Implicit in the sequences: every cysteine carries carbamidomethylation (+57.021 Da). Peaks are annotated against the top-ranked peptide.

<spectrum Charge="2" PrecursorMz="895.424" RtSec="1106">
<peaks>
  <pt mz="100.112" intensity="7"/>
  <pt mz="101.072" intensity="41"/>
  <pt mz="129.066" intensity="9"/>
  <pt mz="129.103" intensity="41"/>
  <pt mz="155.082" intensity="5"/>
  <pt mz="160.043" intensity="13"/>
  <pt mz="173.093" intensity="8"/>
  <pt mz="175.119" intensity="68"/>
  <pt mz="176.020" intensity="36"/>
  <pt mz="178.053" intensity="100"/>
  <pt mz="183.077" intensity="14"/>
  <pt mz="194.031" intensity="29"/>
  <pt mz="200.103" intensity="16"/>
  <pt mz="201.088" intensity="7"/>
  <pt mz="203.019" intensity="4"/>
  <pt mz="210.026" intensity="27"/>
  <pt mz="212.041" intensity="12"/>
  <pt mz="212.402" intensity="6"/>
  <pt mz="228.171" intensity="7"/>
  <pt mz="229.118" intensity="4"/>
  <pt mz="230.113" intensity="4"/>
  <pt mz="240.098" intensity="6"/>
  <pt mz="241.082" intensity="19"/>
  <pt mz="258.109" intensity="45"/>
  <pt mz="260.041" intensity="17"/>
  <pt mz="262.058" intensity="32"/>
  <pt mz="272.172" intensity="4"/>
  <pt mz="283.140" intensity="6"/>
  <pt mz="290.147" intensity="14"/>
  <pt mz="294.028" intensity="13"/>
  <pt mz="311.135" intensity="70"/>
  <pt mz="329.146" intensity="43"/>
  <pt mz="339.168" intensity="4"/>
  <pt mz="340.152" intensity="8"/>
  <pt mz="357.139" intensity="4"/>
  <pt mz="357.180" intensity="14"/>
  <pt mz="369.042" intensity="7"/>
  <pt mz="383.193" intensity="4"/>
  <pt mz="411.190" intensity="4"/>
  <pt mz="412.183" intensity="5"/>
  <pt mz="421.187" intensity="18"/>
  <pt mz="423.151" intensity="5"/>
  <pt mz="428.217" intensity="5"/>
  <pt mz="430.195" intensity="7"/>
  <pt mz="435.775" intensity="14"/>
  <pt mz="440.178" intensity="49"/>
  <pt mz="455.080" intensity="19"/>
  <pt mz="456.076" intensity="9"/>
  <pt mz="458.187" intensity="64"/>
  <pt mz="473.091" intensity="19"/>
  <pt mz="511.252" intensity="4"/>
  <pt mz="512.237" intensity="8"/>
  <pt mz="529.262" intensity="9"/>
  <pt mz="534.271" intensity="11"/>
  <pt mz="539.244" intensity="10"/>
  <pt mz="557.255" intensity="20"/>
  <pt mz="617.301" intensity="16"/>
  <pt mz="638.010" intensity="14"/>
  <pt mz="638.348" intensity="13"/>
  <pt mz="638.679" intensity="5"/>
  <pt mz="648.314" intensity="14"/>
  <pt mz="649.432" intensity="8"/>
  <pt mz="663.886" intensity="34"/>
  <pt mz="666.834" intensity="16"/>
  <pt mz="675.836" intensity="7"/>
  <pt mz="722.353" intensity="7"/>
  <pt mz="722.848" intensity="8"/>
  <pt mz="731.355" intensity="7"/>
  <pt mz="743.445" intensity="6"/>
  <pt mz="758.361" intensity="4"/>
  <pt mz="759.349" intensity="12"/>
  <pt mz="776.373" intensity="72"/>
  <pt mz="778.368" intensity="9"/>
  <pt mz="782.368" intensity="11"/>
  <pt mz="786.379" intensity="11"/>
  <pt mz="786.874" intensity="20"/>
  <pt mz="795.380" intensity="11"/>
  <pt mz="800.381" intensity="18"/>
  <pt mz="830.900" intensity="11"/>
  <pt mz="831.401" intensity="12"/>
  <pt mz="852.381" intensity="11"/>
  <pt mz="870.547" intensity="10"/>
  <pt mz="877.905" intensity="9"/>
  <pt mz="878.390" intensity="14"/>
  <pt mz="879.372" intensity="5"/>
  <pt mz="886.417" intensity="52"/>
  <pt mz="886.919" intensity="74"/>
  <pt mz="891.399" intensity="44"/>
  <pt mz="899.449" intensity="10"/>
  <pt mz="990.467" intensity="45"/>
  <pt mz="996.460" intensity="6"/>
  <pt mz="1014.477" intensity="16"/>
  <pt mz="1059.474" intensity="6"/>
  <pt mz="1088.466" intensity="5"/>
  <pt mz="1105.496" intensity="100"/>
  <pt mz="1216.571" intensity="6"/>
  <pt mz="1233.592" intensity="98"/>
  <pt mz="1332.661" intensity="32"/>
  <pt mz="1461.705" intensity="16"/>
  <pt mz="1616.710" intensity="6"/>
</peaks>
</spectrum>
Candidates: unidentified

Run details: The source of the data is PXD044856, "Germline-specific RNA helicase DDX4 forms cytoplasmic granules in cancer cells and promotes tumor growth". In terms of species, the sample is from Homo sapiens. Sample details: treatment: anti-DDX4 immunoprecipitation; extract: immunoprecipitate. Protease for the digest: trypsin. Note that the data were acquired on LTQ Orbitrap Elite with HCD fragmentation.